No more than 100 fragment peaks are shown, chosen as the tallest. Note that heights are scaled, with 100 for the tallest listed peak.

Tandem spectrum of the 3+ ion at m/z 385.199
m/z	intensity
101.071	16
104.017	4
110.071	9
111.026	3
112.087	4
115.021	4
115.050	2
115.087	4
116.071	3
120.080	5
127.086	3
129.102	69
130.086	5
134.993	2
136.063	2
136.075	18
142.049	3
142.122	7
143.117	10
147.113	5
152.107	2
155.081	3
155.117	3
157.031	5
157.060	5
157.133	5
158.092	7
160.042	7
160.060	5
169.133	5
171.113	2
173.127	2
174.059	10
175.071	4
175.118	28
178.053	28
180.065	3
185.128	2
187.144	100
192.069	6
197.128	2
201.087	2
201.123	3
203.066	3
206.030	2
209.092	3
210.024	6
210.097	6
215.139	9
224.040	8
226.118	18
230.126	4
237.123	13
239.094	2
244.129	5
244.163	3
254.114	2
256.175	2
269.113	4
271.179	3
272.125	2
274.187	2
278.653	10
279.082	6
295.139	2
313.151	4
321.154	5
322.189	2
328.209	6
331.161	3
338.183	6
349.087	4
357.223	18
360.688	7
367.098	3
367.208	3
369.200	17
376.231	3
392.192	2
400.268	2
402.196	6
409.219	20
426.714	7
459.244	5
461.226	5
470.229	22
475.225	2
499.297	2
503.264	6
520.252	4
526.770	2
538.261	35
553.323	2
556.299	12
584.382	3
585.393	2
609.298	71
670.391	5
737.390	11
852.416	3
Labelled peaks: 175.118 y1, 338.183 y2, 409.219 y3, 538.261 y4, 609.298 y5, 737.390 y6, 369.200 y6^2, 852.416 y7, 426.714 y7^2, 470.229 y8^2, 526.770 y9^2, 215.139 b2, 158.092 y1-NH3, 321.154 y2-NH3, 392.192 y3-NH3, 520.252 y4-H2O, 360.688 y6-NH3^2, 461.226 y8-H2O^2, 197.128 b2-H2O, 187.144 a2, 173.127 int LS-CO, 175.071 int SD-CO, 201.087 int AE, 201.123 int LS, 203.066 int SD, 244.129 int DK, 254.114 int AEA-H2O, 272.125 int AEA, 313.151 int SDK-H2O, 331.161 int SDK, 402.196 int SDKA, 112.087 Imm-R-NH3, 136.075 Imm-Y
Candidates, best first:
#1 TLSDKAEAYR (secure, 99%)
Modified residues: none
Formula: C49H80N14O18
Cleavages seen: 9 of 9
Order taken from the database: none

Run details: Digestion was done with trypsin. Spectra from Q Exactive HF.